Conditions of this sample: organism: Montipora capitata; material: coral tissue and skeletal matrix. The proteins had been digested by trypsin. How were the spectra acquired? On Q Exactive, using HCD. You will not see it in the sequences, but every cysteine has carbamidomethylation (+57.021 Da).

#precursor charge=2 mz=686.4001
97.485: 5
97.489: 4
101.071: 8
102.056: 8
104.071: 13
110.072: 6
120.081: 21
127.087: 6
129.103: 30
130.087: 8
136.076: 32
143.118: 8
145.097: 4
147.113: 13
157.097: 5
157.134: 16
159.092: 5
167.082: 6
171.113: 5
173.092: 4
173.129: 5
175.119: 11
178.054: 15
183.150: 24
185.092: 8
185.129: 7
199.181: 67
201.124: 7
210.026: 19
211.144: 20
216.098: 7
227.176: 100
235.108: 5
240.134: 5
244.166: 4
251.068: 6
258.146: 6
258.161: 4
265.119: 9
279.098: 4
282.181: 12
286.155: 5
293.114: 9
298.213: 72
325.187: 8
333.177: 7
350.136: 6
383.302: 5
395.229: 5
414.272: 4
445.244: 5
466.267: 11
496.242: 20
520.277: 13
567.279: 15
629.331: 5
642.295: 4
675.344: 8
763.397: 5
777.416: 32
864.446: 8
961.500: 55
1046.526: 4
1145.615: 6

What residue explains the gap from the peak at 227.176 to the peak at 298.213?
Gap of 71.037 observed, consistent with residue mass 71.037 for alanine (A).

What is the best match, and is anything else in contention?
LIAIPSPLAYGEK (99%)

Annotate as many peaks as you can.
imm(E) (102.056) | y1-H2O (129.103) | y1-NH3 (130.087) | imm(Y) (136.076) | y1 (147.113) | int PS-CO (157.097) | int IA-CO (157.134) | int PS-H2O (167.082) | int IP-CO (183.150) | int PS (185.092) | int IA (185.129) | a2 (199.181) | int IP (211.144) | b2 (227.176) | int AY (235.108) | y2-H2O (258.146) | int AIP (282.181) | b3 (298.213) | y3 (333.177) | int YGE (350.136) | int IPSP (395.229) | int PLAY (445.244) | int PSPLA (466.267) | y4 (496.242) | y5 (567.279) | int PSPLAY (629.331) | y7 (777.416) | y8 (864.446) | y9 (961.500) | y11 (1145.615)